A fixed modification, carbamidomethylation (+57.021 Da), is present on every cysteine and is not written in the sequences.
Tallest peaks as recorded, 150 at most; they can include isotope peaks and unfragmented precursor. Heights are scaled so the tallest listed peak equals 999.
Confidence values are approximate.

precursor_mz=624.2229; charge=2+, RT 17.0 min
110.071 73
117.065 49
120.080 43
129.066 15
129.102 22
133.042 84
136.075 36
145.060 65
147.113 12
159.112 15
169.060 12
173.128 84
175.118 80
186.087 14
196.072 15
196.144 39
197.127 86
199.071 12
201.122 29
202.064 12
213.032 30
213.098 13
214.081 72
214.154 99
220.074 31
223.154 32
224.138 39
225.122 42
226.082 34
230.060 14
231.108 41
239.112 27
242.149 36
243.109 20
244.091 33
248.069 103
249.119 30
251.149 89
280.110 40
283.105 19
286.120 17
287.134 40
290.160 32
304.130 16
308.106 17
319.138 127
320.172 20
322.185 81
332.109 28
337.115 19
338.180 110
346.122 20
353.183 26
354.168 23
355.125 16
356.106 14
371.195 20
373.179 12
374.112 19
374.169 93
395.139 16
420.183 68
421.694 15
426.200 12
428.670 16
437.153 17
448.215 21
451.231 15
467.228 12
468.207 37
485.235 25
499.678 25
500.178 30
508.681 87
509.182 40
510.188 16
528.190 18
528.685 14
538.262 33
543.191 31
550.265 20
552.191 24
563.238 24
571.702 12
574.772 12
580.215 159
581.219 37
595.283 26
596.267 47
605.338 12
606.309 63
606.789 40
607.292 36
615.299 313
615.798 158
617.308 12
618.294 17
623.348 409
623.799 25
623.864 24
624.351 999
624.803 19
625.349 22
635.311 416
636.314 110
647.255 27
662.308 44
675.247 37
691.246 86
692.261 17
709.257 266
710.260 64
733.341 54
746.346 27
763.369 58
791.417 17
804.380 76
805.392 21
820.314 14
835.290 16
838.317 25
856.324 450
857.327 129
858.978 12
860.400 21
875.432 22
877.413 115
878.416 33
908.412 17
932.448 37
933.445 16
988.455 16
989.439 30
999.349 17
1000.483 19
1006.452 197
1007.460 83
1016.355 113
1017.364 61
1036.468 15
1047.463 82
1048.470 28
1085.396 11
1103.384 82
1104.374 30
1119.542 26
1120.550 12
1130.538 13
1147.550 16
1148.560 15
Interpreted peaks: 110.071: imm H, 117.065: a2, 120.080: imm F, 133.042: imm C(cam), 136.075: imm Y, 145.060: b2, 214.081: b3-18, 319.138: y2, 374.112: b4-18, 395.139: internal SCF, 420.183: y3, 428.670: y6(2+), 499.678: y7-18(2+), 500.178: y7-18(2+)+i, 508.681: y7(2+), 509.182: y7(2+)+i, 543.191: y8-18(2+), 552.191: y8(2+), 580.215: y4, 581.219: y4+i, 691.246: y5-18, 709.257: y5, 710.260: y5+i, 838.317: y6-18, 856.324: y6, 857.327: y6+i, 1016.355: y7, 1017.364: y7+i, 1103.384: y8
Top hit: GSSCFECTHY (99%)
Calculated mass: 1246.4383 Da
Mass error: -5.7 ppm
Cleavages seen: 7 of 9
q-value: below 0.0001
Termini: one end was not made by the enzyme

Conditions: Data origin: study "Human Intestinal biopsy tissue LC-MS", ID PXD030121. The analysed material came from Homo sapiens. Proteolysis: trypsin. MS/MS on Orbitrap Exploris 480, fragmentation by HCD.